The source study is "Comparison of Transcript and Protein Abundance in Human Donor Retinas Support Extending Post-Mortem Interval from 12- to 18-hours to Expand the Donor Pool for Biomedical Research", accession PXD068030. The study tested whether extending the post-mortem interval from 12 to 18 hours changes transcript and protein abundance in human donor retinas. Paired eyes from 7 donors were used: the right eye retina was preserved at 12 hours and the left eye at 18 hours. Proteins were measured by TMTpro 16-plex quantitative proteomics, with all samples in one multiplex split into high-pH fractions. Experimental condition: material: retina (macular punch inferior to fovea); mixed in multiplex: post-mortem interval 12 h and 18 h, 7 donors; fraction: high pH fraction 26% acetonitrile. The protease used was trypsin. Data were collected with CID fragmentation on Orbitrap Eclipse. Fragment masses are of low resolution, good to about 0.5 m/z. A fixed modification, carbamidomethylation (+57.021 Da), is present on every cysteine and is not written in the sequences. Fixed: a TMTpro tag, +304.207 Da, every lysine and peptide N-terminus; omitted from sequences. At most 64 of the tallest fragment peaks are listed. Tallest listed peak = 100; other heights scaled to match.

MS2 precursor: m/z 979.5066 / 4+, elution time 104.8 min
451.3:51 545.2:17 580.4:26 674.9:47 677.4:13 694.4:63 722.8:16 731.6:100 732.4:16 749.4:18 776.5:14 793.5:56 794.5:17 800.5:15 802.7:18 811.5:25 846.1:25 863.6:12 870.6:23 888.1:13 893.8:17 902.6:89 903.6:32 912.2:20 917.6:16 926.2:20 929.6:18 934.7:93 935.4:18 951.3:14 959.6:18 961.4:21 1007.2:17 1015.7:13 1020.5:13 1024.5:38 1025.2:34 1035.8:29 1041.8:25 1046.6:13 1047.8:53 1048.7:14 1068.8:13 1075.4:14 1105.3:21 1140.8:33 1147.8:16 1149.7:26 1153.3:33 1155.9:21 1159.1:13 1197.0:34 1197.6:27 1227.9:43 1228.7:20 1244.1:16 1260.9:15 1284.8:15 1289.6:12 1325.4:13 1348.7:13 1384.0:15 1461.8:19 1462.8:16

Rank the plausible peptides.
* ATSNANQDNQICSILLQENTFVEQVVNEK	firm

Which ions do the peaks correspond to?
y1 = 451.3, y2 = 580.4, y3 = 694.4, y4 = 793.5, y6 = 1020.5, y7 = 1149.7, y12++ = 870.6, y13++ = 934.7, y15++ = 1047.8, y17++ = 1147.8, y18++ = 1227.9, b5 = 749.4, b6 = 863.6, b10 = 1348.7, b10++ = 674.9, b11 = 1461.8, b16++ = 1024.5, b18++ = 1153.3, b20++ = 1260.9, b22++ = 1384.0, y3-NH3 = 677.4, y4-NH3 = 776.5, b14-H2O++ = 902.6, b16-H2O++ = 1015.7, y4 isotope = 794.5

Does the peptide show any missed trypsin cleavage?
None.

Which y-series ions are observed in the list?
y1, y2, y3, y4, y6, y7, y12, y13, y15, y17 and y18.

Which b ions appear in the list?
b5, b6, b10, b11, b16, b18, b20 and b22.

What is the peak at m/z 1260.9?
The ion observed at m/z 1260.9 is b20++. It represents the first 20 residues (ATSNANQDNQICSILLQENT), charge 2+.